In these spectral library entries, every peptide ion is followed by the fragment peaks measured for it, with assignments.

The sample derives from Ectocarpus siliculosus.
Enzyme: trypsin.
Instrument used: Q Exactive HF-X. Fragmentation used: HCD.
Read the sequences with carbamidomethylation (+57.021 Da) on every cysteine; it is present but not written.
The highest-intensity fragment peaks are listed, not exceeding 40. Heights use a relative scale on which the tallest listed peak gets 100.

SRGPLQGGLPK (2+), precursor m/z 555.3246
84.045 [7] (Q-NH3 immonium)
84.082 [15] (K-NH3 immonium)
86.097 [19] (L/I immonium)
101.017 [6]
101.072 [4] (Q immonium)
102.056 [15]
110.072 [10]
120.081 [16]
129.103 [27] (y1-H2O)
130.087 [5] (y1-NH3)
146.039 [5]
147.113 [21] (y1)
175.119 [30]
198.034 [5]
226.156 [19] (y2-H2O)
227.117 [5] (b2-NH3)
244.143 [5] (b2)
244.166 [100] (y2)
261.047 [16]
263.043 [15]
276.168 [4]
289.043 [8]
289.163 [5]
291.039 [10]
368.233 [8]
377.204 [5] (b8++)
413.228 [7]
471.295 [4] (y5)
500.225 [5]
538.338 [15]
541.288 [5]
588.347 [8]
688.353 [4]
717.389 [6]
719.396 [5]
753.400 [16] (b8)
818.437 [12]
820.445 [12]
838.491 [38] (a9)
866.487 [58] (b9)
Confidence: 99%

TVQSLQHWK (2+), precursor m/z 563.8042
84.081 [19] (K-NH3 immonium)
86.097 [28] (L/I immonium)
100.076 [34]
101.072 [16] (Q immonium)
110.072 [16] (H immonium)
120.081 [47]
127.087 [24]
129.102 [50] (y1-H2O)
131.082 [17]
145.097 [94]
147.113 [36] (y1)
155.081 [53]
159.077 [13]
173.092 [74]
173.129 [77] (a2)
175.119 [47]
201.124 [19] (b2)
204.135 [12]
217.081 [16]
235.108 [24]
270.108 [51]
271.176 [14]
288.119 [27]
301.187 [41] (a3)
333.193 [12] (y2)
358.209 [100]
419.692 [25]
455.233 [23] (y7-NH3++)
473.236 [36]
500.284 [14]
544.273 [65]
546.307 [18]
627.309 [20]
691.308 [45]
774.378 [16]
798.420 [13] (y6)
838.377 [25]
889.406 [23]
926.488 [13] (y7)
953.404 [38]
Confidence: 99%

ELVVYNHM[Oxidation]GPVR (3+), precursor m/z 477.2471
102.055 [22] (a1)
110.072 [30] (H immonium)
120.081 [37]
129.102 [63]
136.076 [69] (Y immonium)
147.113 [27]
171.149 [27]
175.119 [49] (y1)
185.165 [100]
187.145 [20]
197.129 [34]
213.160 [26]
215.139 [61] (a2)
216.098 [22]
218.150 [70]
233.128 [26]
235.145 [21]
243.134 [17] (b2)
261.123 [33]
263.140 [32]
332.161 [42]
356.682 [19] (y6++)
362.209 [19] (internal-VVY)
370.214 [20]
381.212 [31]
396.874 [17]
420.738 [35]
428.261 [20] (y4)
463.235 [17] (y8-CH4SO++)
495.235 [30] (y8++)
544.770 [24] (y9++)
546.281 [20]
562.806 [70]
594.806 [46]
668.383 [17]
739.348 [33]
739.433 [19]
740.340 [91]
840.473 [17]
853.434 [20]
Confidence: 99%